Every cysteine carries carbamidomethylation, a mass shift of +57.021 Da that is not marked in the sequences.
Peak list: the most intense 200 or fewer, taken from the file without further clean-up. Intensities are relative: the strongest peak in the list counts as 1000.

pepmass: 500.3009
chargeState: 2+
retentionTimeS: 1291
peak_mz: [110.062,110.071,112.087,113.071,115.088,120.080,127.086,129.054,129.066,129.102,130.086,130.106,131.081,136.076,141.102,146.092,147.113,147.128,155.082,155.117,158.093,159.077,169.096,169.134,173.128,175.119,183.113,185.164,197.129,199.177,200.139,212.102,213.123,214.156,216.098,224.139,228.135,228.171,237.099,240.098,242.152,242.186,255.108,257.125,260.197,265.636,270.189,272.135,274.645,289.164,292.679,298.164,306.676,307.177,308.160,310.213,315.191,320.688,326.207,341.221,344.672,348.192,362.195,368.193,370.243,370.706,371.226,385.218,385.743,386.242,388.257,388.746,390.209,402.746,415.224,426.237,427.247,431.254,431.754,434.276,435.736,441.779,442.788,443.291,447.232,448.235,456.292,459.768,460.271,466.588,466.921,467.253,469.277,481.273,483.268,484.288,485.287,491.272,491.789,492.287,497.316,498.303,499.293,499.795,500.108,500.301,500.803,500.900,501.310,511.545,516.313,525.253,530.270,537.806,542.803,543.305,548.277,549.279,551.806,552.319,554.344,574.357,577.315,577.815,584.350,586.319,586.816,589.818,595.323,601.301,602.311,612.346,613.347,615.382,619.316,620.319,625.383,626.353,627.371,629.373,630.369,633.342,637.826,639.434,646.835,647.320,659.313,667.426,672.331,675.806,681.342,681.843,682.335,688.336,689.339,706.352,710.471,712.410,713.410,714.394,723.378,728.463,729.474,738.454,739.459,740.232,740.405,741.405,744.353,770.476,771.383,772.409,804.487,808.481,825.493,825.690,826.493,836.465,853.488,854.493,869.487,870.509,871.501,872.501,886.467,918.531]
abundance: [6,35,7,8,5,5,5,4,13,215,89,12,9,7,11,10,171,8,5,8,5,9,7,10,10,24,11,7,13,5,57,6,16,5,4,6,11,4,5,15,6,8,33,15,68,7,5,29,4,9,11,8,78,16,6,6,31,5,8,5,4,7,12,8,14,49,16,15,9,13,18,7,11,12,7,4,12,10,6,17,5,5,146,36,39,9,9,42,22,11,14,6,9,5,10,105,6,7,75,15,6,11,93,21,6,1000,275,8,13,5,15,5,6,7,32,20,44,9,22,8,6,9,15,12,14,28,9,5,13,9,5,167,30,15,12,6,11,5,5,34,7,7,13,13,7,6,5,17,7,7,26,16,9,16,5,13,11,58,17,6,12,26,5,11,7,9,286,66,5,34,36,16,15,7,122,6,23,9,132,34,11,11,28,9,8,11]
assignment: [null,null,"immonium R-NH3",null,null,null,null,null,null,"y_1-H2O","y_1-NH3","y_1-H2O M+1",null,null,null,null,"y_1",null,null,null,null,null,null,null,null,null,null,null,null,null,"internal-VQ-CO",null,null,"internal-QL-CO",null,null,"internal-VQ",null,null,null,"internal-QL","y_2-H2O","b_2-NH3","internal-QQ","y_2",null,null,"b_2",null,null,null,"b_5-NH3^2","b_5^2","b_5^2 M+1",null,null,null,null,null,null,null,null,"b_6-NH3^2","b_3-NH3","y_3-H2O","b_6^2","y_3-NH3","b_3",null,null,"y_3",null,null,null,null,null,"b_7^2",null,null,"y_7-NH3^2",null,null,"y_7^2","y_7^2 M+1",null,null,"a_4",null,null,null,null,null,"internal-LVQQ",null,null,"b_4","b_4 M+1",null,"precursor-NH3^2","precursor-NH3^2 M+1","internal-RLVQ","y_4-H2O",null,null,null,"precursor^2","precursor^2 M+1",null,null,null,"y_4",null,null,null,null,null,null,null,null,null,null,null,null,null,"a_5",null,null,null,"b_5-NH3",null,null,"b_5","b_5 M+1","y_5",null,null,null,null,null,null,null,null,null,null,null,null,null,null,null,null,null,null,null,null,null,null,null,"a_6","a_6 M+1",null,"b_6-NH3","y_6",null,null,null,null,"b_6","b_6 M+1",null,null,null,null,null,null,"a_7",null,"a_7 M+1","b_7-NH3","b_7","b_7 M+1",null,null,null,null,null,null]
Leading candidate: DRLVQQLK (99%)
Molecular formula: C43H78N14O13
Calculated monoisotopic mass: 998.5873 Da
Error: -0.0 ppm
Explained intensity: 71%
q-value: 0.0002
Observed mass: 998.587 Da

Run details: Organisms in this study: Homo sapiens and Mus musculus. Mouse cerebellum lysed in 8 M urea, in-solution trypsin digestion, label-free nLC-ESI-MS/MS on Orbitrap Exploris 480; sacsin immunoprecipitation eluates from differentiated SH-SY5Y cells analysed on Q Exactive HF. Peptides were generated by digestion with trypsin. Fragmentation | HCD.